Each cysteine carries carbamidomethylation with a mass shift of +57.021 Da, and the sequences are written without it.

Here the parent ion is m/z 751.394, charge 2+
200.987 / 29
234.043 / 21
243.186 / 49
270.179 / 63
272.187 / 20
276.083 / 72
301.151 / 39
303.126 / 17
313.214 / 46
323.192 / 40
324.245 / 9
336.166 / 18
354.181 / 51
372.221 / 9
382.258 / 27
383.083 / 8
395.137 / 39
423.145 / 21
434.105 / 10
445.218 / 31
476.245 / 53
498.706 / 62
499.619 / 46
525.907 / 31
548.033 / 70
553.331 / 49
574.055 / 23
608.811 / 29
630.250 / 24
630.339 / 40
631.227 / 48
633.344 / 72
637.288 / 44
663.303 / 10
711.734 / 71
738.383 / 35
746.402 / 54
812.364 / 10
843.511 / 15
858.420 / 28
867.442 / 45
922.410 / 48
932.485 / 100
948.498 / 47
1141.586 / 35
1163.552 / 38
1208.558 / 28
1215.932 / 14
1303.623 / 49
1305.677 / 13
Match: VVAAAGTGELTVEER (90%)
Modified residues: none
Elemental formula: C63H108N18O24
Calculated monoisotopic mass: 1500.7784 Da
Share of listed intensity explained: 18%
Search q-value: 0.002
Explained peaks: 270.179 -> b3, 738.383 -> b9-H2O, 746.402 -> y6, 858.420 -> y7-NH3, 932.485 -> y8, 1303.623 -> y13

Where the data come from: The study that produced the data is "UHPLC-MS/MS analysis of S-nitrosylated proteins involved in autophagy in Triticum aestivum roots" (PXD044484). The sample was sourced from Triticum aestivum. Recorded for this sample: strain: Kazanskaya Yubileinaya; material: root tips; extract: water-soluble proteins, in-gel trypsin digest of excised gel band. Cleaved with trypsin. Note that the instrument was timsTOF Pro 2.